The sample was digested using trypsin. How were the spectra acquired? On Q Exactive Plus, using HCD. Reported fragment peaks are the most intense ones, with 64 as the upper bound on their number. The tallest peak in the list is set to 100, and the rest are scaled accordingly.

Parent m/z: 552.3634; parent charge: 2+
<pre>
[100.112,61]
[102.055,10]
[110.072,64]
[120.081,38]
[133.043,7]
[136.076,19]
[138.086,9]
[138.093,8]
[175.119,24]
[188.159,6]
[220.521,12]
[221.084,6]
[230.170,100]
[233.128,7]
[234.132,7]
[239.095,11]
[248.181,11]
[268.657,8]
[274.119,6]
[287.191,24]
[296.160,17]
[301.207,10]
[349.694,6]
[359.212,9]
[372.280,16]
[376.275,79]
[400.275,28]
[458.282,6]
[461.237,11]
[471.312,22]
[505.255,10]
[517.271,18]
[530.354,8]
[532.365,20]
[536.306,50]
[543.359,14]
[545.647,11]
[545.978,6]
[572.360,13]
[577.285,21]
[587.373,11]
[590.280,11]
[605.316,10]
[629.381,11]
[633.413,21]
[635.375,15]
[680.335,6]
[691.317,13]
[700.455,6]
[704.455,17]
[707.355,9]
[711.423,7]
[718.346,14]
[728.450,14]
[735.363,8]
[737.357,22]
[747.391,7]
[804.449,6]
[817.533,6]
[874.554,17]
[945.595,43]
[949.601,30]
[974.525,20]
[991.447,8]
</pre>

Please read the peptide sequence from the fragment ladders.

A precursor at m/z 552.3634 with charge 2+ means a neutral mass of 1102.712 Da.

y ladder (C-terminus first), start = water + proton (19.018):
y1 376.275: +357.257 = K(+229.16)
y(n) 532.365: +156.090 = a mass that would fit R, or G + V
y(n) 633.413: +101.048 = T
y(n) 704.455: +71.042 = A
y(n) 817.533: +113.078 = L/I
MH+ exceeds the last y ion by 286.19, corresponding to G with the terminal +229.16

b ladder, read from the N-terminal end, beginning with a proton (1.007):
b1 287.191: +286.184 = G with the terminal +229.16
b2 400.275: +113.084 = L/I
b3 471.312: +71.037 = A
b4 572.360: +101.048 = T
b5 629.381: +57.021 = G
b6 728.450: +99.069 = V
Going from the last b ion to the whole peptide (MH+ minus water): 357.26 = K(+229.16)

The matched peptide is (+229.16)-GLATGVK(+229.16), calculated mass 1102.712 Da. Caveat: nothing in these steps tells L from I.

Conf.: secure, 99%
Interpreted peaks: y1 +K(+229.16) 376.275, y3 +GV 532.365, y4 +T 633.413, y5 +A 704.455, y6 +L 817.533, b1 +(+229.16)-G 287.191, b2 +L 400.275, b3 +A 471.312, b4 +T 572.360, b5 +G 629.381, b6 +V 728.450, a2 372.280, a6 700.455, p-H2O^2 543.359, cleaved tag 230.170